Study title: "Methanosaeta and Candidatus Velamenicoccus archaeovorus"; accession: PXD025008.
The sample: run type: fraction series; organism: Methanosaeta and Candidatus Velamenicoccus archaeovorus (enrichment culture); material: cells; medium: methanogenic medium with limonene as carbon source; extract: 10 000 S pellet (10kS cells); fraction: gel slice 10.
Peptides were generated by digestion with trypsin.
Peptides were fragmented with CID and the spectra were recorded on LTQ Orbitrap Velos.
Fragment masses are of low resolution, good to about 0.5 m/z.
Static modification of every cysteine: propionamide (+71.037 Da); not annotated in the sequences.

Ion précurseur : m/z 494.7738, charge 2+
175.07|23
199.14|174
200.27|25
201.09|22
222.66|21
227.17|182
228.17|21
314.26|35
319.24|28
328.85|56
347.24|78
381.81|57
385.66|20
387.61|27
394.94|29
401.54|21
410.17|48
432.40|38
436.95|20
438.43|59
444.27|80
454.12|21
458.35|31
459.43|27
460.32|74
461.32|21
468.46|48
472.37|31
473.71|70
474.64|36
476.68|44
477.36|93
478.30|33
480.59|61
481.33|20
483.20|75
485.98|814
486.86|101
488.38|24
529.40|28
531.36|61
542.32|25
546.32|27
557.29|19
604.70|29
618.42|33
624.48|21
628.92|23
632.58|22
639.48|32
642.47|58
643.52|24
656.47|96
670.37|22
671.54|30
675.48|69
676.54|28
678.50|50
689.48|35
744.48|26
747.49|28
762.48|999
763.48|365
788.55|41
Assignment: LISGSALGDR (confidence 0.99)
Mods: none
Chemical formula: C41H73N13O15
Monoisotopic mass: 987.5349 Da
Precursor error: -1.9 ppm
Backbone bonds with an ion: 6 of 9
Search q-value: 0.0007
Observed mass: 987.533 Da
Residues the ladder does not order: G8-R10
Marked peaks:
175.07|23 "?"
199.14|174 "a2"
200.27|25 "?"
201.09|22 "?"
222.66|21 "?"
227.17|182 "b2"
228.17|21 "?"
314.26|35 "b3"
319.24|28 "?"
328.85|56 "?"
347.24|78 "y3"
381.81|57 "?"
385.66|20 "?"
387.61|27 "?"
394.94|29 "?"
401.54|21 "?"
410.17|48 "?"
432.40|38 "?"
436.95|20 "?"
438.43|59 "?"
444.27|80 "?"
454.12|21 "?"
458.35|31 "b5"
459.43|27 "?"
460.32|74 "y4"
461.32|21 "y4 M+1"
468.46|48 "?"
472.37|31 "?"
473.71|70 "?"
474.64|36 "?"
476.68|44 "?"
477.36|93 "?"
478.30|33 "?"
480.59|61 "?"
481.33|20 "?"
483.20|75 "?"
485.98|814 "p-H2O^2"
486.86|101 "?"
488.38|24 "?"
529.40|28 "b6"
531.36|61 "y5"
542.32|25 "?"
546.32|27 "?"
557.29|19 "?"
604.70|29 "?"
618.42|33 "y6"
624.48|21 "b7-H2O"
628.92|23 "?"
632.58|22 "?"
639.48|32 "?"
642.47|58 "b7"
643.52|24 "b7 M+1"
656.47|96 "?"
670.37|22 "?"
671.54|30 "?"
675.48|69 "y7"
676.54|28 "y7 M+1"
678.50|50 "?"
689.48|35 "?"
744.48|26 "y8-H2O"
747.49|28 "?"
762.48|999 "y8"
763.48|365 "y8 M+1"
788.55|41 "?"